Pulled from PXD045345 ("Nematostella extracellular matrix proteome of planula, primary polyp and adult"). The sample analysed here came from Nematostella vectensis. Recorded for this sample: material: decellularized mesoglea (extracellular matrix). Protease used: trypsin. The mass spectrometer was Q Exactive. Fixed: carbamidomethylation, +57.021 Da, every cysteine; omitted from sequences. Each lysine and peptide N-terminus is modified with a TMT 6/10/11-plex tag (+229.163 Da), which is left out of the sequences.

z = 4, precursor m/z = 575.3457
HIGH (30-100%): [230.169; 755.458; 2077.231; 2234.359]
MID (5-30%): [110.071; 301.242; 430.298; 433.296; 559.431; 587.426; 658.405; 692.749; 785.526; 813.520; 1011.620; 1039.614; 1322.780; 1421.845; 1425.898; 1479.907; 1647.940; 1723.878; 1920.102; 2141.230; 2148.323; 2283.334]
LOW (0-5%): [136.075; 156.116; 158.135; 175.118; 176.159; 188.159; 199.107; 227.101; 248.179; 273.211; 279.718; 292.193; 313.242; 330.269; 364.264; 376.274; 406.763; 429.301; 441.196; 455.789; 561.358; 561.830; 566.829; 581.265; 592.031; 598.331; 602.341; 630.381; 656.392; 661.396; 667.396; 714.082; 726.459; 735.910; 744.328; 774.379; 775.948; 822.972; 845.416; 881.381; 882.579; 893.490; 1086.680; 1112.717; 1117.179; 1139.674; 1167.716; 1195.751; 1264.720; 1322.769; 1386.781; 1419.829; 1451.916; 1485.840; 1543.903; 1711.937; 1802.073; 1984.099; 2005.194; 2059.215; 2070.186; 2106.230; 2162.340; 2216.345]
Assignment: KPEPEM[Oxidation]KPPQGK
Estimated probability: 0.99
Other possibilities: nothing close
Calculated monoisotopic mass: 2297.3589 Da | Precursor error: -2.2 ppm | Matched intensity: 44% | Bond coverage: 10 of 11 | Taxon: Nematostella vectensis | Precursor neutral mass: 2297.354 Da | Order not fixed by the main ion series: P2-E3
Labelled peaks: 755.458: y5, 230.169: whole tag, 587.426: b1, 559.431: a1, 813.520: b3, 1421.845: y9-CH4SO, 658.405: y4, 785.526: a3, 1647.940: y11-CH4SO, 1011.620: a5, 433.296: y2, 1479.907: b7-CH4SO, 1039.614: b5, 1485.840: y9, 1112.717: y6, 1543.903: b7, 376.274: y1, 1195.751: y7-CH4SO, 1711.937: y11, 455.789: b4++, 561.358: y3, 630.381: y7++, 1802.073: b10-CH4SO